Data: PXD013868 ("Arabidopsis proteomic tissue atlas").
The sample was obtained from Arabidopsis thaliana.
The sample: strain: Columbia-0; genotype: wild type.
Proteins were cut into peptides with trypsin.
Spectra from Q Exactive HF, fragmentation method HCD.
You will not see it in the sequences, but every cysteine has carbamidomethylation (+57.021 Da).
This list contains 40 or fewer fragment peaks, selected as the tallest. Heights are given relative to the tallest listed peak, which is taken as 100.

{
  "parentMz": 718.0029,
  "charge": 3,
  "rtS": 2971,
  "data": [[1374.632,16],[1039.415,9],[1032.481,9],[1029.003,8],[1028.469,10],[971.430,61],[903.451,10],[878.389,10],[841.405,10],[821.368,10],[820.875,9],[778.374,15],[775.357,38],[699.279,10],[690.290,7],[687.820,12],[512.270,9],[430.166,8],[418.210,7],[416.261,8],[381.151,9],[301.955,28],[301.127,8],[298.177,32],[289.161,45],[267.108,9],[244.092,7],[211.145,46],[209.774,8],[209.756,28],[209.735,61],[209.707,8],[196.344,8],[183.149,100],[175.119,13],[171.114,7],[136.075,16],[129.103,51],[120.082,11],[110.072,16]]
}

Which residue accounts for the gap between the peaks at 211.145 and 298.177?
The gap comes to 87.032. The residue that fits is serine (S), residue mass 87.032.

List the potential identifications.
PLSVDHEPNMEKDEIENR
Match confidence: very high, 99%

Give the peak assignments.
110.072 Imm-H; 175.119 y1; 183.149 a2; 211.145 b2; 244.092 internal EN; 267.108 internal HE; 289.161 y2; 298.177 b3; 418.210 y3; 512.270 b5; 687.820 y11++; 775.357 y6; 778.374 b7; 820.875 y13++; 878.389 y14++; 903.451 y7; 971.430 y16++; 1032.481 y8; 1374.632 y11

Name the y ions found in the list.
y1, y2, y3, y6, y7, y8, y11, y13, y14 and y16.